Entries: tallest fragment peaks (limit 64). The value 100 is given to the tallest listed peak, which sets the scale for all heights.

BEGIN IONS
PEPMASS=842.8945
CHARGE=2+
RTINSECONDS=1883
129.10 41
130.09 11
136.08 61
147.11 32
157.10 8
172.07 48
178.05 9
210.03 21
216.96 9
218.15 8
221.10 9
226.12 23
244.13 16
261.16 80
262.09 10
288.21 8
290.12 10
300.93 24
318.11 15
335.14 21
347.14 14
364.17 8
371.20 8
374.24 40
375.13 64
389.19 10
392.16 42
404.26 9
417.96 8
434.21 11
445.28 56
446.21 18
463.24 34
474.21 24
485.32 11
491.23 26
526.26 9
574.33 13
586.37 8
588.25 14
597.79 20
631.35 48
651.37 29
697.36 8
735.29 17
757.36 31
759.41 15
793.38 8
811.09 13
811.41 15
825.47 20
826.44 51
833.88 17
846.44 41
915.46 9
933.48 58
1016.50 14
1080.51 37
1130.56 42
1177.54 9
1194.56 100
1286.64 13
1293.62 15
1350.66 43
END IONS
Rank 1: GNYGVNM[Oxidation]SSQGEALNK (confidence 99%)
Modified residues: oxidation on M7 | Formula: C68H109N21O27S | Calculated mass: 1683.7522 Da | Precursor error: +13.2 ppm | Explained intensity: 77% | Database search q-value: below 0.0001 | Order taken from the database: G1-N2
Peak assignments:
y1-H2O: 129.10
y1-NH3: 130.09
immonium Y: 136.08
y1: 147.11
int GV: 157.10
b2: 172.07
int YG: 221.10
y2-NH3: 244.13
y2: 261.16
int NM[Oxidation]: 262.09
b3-NH3: 318.11
b3: 335.14
a4: 364.17
int GEAL: 371.20
y3: 374.24
b4-NH3: 375.13
b4: 392.16
int NYGV: 434.21
y4: 445.28
a5: 463.24
b5-NH3: 474.21
b5: 491.23
y5: 574.33
b6-NH3: 588.25
y11++: 597.79
y6: 631.35
b7-NH3: 735.29
y14++: 757.36
y7: 759.41
precursor-H2O++: 833.88
y8: 846.44
y9-H2O: 915.46
y9: 933.48
y10: 1080.51
y11-CH4SO: 1130.56
y11-NH3: 1177.54
y11: 1194.56
y13-CH4SO: 1286.64
y12: 1293.62
y13: 1350.66

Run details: Conditions of this sample: material: bacterial cells; medium: meat simulation medium; time: exponential growth phase. Cleavage enzyme: trypsin. Run on Q Exactive HF-X, fragmented with HCD.